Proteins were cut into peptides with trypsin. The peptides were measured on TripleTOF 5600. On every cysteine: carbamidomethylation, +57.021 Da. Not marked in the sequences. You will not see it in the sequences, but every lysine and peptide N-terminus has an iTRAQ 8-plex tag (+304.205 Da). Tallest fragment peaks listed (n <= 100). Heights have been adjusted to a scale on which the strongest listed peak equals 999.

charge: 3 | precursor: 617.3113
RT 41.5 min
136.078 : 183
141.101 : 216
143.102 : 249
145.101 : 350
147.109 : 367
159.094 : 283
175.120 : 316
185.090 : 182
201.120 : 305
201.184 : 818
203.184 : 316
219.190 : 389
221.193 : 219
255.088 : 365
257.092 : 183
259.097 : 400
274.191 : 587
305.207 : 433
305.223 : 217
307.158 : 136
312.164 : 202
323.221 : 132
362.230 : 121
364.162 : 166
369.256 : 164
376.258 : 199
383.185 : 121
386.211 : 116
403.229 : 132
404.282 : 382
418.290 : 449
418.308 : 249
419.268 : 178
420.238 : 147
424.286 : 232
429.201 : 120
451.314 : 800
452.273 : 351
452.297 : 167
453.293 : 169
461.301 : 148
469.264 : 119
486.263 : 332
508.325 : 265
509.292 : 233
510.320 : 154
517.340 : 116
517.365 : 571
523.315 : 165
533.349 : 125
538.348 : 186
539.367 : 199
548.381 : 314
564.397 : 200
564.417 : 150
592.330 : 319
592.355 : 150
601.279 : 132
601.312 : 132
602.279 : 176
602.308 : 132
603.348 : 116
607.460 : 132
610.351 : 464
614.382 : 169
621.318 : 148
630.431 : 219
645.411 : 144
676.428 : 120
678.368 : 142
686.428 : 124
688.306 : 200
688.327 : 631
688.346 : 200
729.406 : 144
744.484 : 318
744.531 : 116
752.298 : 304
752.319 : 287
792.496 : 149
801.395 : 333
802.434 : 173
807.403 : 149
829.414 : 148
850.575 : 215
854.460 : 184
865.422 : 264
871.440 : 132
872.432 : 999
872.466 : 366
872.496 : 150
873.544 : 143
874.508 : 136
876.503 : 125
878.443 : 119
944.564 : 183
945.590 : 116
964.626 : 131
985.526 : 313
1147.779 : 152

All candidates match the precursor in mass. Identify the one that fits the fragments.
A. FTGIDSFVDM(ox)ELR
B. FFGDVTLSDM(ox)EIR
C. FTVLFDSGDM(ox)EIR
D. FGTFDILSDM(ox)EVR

D (FGTFDILSDM(ox)EVR).

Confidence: 99%
Fragment annotation: 175.120 [y1], 274.191 [y2], 403.229 [y3], 752.319 [y6], 865.422 [y7], 452.273 [b1], 509.292 [b2], 610.351 [b3], 872.432 [b5], 985.526 [b6], 486.263 [y4-64], 688.327 [y6-64], 592.330 [b3-18], 424.286 [a1]